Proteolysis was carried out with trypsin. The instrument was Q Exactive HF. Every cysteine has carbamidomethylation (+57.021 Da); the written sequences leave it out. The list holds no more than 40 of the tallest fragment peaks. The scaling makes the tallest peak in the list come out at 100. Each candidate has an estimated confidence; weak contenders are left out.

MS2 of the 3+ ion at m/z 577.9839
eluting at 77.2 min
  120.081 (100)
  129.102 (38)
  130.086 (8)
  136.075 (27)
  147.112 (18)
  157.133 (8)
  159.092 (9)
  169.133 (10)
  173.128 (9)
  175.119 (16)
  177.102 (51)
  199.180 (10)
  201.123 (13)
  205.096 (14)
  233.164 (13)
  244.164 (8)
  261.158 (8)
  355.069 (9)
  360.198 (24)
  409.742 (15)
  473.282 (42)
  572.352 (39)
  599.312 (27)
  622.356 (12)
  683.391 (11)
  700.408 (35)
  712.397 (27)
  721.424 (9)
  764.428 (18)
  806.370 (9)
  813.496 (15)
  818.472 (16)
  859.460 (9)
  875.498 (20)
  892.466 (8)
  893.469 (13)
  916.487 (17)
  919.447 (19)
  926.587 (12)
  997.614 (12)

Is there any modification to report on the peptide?
No modification to report.

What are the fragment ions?
175.119 (y1+ +R) | 360.198 (y3+ +AN) | 473.282 (y4+ +L) | 572.352 (y5+ +V) | 700.408 (y6+ +Q) | 813.496 (y7+ +I) | 926.587 (y8+ +L) | 997.614 (y9+ +A) | 764.428 (y14++) | 205.096 (b2+ +GF) | 806.370 (b8+) | 919.447 (b9+ +L) | 683.391 (y6-NH3+) | 177.102 (a2+) | 120.081 (imm. F)

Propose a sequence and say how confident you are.
GFGTDEKALIQVLANR (secure)
Further peaks fit a co-eluting peptide: IAREEIFGPVQSIFK, 3+, precursor 578.66. Ions: 147.112 (y1+) | 599.312 (b5+) | 622.356 (y5+) | 712.397 (b6+) | 721.424 (y6+) | 818.472 (y7+) | 859.460 (b7+) | 875.498 (y8+) | 916.487 (b8+)